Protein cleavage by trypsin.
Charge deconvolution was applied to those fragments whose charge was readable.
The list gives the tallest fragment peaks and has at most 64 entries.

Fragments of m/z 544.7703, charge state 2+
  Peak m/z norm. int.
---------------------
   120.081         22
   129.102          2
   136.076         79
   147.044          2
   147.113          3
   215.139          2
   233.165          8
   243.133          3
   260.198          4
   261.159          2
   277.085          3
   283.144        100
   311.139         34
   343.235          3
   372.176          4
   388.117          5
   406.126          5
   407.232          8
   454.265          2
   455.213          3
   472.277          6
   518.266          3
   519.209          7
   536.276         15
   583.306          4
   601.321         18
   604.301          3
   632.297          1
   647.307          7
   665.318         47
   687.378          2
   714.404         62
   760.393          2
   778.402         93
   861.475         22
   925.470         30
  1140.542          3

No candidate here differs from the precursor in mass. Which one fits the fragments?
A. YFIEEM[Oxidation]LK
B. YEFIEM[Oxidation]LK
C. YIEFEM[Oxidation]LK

Chosen: A (YFIEEM[Oxidation]LK). The number of matched b and y ions is 8 for A, 5 for B and 5 for C.

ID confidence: 99%
Assigned peaks: 120.08 = immonium F, 129.10 = y1-H2O, 136.08 = immonium Y, 147.11 = y1, 215.14 = int(IE-CO), 233.17 = int(FI-CO), 243.13 = int(IE), 260.20 = y2, 261.16 = int(FI), 277.09 = int(EM[Oxidation]), 283.14 = a2, 311.14 = b2, 343.24 = y3-CH4SO, 372.18 = int(IEE), 388.12 = int(EEM[Oxidation]-H2O), 406.13 = int(EEM[Oxidation]), 407.23 = y3, 472.28 = y4-CH4SO, 518.27 = y4-H2O, 519.21 = int(IEEM[Oxidation]), 536.28 = y4, 601.32 = y5-CH4SO, 647.31 = y5-H2O, 665.32 = y5, 714.40 = y6-CH4SO, 760.39 = y6-H2O, 778.40 = y6, 861.48 = y7-CH4SO, 925.47 = y7